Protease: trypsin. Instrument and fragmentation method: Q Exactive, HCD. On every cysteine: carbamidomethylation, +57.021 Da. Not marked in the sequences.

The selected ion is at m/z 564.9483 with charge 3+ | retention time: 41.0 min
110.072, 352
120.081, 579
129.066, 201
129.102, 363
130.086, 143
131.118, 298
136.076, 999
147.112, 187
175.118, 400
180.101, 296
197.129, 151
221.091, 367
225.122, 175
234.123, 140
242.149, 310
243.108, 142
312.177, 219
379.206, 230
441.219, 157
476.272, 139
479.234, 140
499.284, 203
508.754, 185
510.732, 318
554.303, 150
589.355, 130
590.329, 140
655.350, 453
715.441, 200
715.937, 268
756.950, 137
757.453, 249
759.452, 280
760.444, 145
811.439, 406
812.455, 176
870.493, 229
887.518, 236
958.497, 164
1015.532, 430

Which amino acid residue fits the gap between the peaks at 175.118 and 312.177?
The gap is 137.059, which matches histidine (H), residue mass 137.059.

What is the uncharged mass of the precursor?
1691.823 Da [(m/z − 1.00728) × 3].

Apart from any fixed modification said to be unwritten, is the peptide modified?
Nope.

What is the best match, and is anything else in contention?
- YGVGDSVGFGVTLEHR (confident)

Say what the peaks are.
110.07 -> Imm-H | 120.08 -> Imm-F | 136.08 -> Imm-Y | 175.12 -> y1 | 221.09 -> b2 | 312.18 -> y2 | 441.22 -> y3 | 554.30 -> y4 | 655.35 -> y5 | 811.44 -> y7 | 1015.53 -> y9